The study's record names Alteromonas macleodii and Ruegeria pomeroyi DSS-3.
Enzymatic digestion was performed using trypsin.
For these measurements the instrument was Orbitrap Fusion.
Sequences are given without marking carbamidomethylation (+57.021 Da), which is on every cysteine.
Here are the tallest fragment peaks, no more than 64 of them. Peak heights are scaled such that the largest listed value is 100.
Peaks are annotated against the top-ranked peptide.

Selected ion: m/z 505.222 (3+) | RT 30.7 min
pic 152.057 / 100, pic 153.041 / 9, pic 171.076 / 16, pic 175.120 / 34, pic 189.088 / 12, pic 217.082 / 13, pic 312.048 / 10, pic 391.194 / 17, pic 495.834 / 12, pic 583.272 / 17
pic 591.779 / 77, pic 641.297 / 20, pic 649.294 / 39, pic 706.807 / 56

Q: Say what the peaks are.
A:
m/z 591.779: y9++
m/z 706.807: y11++
m/z 649.294: y10++
m/z 175.120: y1+
m/z 583.272: y9-NH3++
m/z 391.194: y3+
m/z 217.082: b2+
m/z 189.088: a2+

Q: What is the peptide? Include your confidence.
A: {"TDDQREQSYSER": 0.99}

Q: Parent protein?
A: Transcriptional regulator, CarD family (SPO1420, Q5LTJ4, Ruegeria pomeroyi), residues 120 to 131.

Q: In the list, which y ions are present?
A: y1, y3, y9, y10 and y11.

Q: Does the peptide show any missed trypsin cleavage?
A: The enzyme failed to cut after R5, giving a count of 1.